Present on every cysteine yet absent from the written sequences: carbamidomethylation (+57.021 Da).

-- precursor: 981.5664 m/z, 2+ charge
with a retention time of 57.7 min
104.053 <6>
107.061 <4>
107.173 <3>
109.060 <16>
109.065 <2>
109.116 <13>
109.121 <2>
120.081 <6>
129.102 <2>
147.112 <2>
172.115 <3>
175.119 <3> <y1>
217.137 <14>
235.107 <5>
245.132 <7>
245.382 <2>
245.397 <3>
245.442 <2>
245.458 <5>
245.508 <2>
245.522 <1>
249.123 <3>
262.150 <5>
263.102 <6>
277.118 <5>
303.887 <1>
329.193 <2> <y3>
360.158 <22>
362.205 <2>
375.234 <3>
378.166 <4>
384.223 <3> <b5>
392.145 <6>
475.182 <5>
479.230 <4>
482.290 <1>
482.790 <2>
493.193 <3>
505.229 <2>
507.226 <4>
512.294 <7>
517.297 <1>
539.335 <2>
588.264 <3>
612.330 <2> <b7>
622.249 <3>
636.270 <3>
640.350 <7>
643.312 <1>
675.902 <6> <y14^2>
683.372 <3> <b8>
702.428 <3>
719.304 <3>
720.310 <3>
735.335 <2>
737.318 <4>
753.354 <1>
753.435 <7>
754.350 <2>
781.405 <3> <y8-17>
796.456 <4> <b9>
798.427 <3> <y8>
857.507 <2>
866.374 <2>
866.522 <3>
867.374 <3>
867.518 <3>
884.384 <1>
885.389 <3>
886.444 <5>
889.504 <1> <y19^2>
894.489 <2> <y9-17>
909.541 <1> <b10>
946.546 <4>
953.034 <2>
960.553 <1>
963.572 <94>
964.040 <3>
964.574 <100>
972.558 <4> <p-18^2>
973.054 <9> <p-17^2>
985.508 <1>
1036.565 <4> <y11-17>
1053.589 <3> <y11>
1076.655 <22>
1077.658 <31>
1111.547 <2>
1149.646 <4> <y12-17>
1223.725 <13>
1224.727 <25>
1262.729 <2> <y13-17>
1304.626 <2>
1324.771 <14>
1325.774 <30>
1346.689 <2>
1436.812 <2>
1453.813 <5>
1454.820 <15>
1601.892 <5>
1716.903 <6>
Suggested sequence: ALGAAVEALLAALGAANRGPR, probability 0.90
Elemental formula: C85H148N28O25
Monoisotopic mass: 1961.1170 Da
Intensity explained: 9%
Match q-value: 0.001
Protein match: Cardiotrophin-1 (CTF1, Q16619)
Order not shown by the fragments: A1-L2, G3-A5, V6-E7, A11-L13, G14-R18, G19-P20
Probable second peptide in the scan: MLDFETFLPILQHISR (2+, m/z 980.52): 245.132 b2, 262.150 y2, 360.158 b3, 375.234 y3, 507.226 b4, 512.294 y4, 636.270 b5, 640.350 y5, 737.318 b6, 753.435 y6, 866.522 y7, 884.384 b7, 963.572 y8, 1076.655 y9, 1223.725 y10, 1324.771 y11, 1453.813 y12

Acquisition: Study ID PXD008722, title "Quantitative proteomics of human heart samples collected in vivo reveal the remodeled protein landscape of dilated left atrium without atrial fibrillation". The biological material was derived from Homo sapiens. Experimental condition: material: right atrium biopsy; clinical group: mitral valve regurgitation; fraction: 8. The proteins underwent trypsin digestion. Which instrument and fragmentation? Q Exactive and HCD.